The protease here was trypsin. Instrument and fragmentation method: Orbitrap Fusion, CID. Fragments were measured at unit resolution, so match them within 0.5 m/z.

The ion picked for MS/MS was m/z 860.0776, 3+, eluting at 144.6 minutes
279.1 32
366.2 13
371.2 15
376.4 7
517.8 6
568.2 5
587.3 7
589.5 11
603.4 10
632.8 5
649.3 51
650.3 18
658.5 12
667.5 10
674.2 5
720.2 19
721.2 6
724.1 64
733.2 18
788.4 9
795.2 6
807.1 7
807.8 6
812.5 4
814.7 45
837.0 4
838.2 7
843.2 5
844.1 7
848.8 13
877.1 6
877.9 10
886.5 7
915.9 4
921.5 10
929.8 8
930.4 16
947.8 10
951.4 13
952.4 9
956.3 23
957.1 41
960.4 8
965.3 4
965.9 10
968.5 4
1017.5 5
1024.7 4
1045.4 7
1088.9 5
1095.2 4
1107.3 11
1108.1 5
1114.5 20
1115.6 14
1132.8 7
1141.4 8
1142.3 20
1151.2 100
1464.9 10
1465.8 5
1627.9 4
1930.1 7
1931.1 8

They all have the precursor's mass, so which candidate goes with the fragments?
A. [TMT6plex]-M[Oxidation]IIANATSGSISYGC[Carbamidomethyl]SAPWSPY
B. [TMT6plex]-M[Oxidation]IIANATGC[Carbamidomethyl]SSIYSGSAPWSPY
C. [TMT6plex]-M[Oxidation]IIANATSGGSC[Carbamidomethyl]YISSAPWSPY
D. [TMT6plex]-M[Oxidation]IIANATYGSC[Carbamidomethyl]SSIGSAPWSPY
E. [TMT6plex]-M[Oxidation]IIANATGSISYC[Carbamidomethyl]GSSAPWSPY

Option B. In terms of matched b and y ions, the counts are 11 for A, 15 for B, 10 for C, 11 for D and 13 for E.

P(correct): 0.99
Fragment ions: 279.1 = y2+, 366.2 = y3+, 649.3 = y5+, 720.2 = y6+, 951.4 = y9+, 1114.5 = y10+, 603.4 = b3+, 788.4 = b5+, 960.4 = b7+, 1017.5 = b8+, 589.5 = b9++, 632.8 = b10++, 1464.9 = b12+, 733.2 = b12++, 1627.9 = b13+, 814.7 = b13++, 886.5 = b15++, 965.9 = b17++, 1107.3 = b19++, 667.5 = b11-H2O++, 724.1 = b12-H2O++, 848.8 = b14-H2O++, 956.3 = b17-H2O++, 1141.4 = b20-H2O++, 877.9 = b15-H2O++ or b15-NH3++, 650.3 = y5+ 13C, 721.2 = y6+ 13C, 952.4 = y9+ 13C, 1115.6 = y10+ 13C, 1465.8 = b12+ 13C